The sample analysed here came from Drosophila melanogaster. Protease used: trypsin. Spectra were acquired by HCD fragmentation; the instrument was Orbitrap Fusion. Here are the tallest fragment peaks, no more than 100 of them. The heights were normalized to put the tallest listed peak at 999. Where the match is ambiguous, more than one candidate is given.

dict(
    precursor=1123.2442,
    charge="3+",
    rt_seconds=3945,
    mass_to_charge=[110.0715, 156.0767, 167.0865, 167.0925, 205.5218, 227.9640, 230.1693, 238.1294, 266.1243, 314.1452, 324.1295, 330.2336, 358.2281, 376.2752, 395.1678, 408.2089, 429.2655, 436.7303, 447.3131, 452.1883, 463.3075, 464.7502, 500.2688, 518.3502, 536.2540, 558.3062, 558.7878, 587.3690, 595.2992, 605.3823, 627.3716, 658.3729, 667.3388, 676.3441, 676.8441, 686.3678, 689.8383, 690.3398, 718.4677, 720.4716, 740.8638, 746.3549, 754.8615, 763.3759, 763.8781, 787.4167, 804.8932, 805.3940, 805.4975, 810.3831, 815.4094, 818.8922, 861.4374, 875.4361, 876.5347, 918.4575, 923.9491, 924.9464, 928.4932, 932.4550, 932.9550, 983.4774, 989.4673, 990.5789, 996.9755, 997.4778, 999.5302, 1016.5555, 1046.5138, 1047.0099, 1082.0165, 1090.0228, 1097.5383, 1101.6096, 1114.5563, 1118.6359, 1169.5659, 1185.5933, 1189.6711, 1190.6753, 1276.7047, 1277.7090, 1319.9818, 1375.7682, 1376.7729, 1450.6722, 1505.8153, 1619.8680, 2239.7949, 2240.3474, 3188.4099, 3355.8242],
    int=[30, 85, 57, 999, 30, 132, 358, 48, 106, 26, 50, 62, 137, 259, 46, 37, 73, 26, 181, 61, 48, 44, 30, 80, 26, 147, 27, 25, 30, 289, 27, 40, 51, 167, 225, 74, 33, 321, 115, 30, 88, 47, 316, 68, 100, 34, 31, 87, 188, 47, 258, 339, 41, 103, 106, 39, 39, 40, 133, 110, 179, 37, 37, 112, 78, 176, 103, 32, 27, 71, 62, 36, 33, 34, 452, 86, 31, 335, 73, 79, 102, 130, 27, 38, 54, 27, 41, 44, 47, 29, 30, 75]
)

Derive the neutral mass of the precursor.
The neutral mass is 3366.711 Da, from (m/z − 1.00728) × 3.

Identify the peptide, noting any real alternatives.
[TMT6plex]-QAEQELADAH[Carbamidomethyl]EQLNEVSAQNASISAAK[TMT6plex]
ID confidence: 90%
Could also be: none in contention

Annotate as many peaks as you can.
376.2752 = y1; 447.3131 = y2; 518.3502 = y3; 605.3823 = y4; 718.4677 = y5; 805.4975 = y6; 876.5347 = y7; 990.5789 = y8; 1118.6359 = y9; 1189.6711 = y10; 1276.7047 = y11; 1375.7682 = y12; 358.2281 = b1; 429.2655 = b2; 558.3062 = b3; 686.3678 = b4; 815.4094 = b5; 928.4932 = b6; 999.5302 = b7; 1114.5563 = b8; 1185.5933 = b9; 690.3398 = b10^2; 754.8615 = b11^2; 818.8922 = b12^2; 875.4361 = b13^2; 932.4550 = b14^2; 996.9755 = b15^2; 1046.5138 = b16^2; 1090.0228 = b17^2; 587.3690 = y4-H2O; 1101.6096 = y9-NH3; 1097.5383 = b8-NH3; 746.3549 = b11-NH3^2; 810.3831 = b12-NH3^2; 923.9491 = b14-NH3^2; 330.2336 = a1; 658.3729 = a4; 787.4167 = a5; 238.1294 = int. AH[Carbamidomethyl]-CO; 266.1243 = int. AH[Carbamidomethyl]; 314.1452 = int. AQN; 324.1295 = int. H[Carbamidomethyl]E; 395.1678 = int. AH[Carbamidomethyl]E; 452.1883 = int. H[Carbamidomethyl]EQ; 110.0715 = imm(H); 230.1693 = tag ion; 932.9550 = b14^2 iso1; 997.4778 = b15^2 iso1; 1190.6753 = y10 iso1; 1277.7090 = y11 iso1; 1376.7729 = y12 iso1

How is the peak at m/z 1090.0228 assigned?
m/z: 1090.0228 | Ion: b17^2 | Description: the first 17 residues (QAEQELADAHEQLNEVS), charge 2+

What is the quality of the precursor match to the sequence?
Calculation gives m/z 1123.2425, hence an error of +1.5 ppm.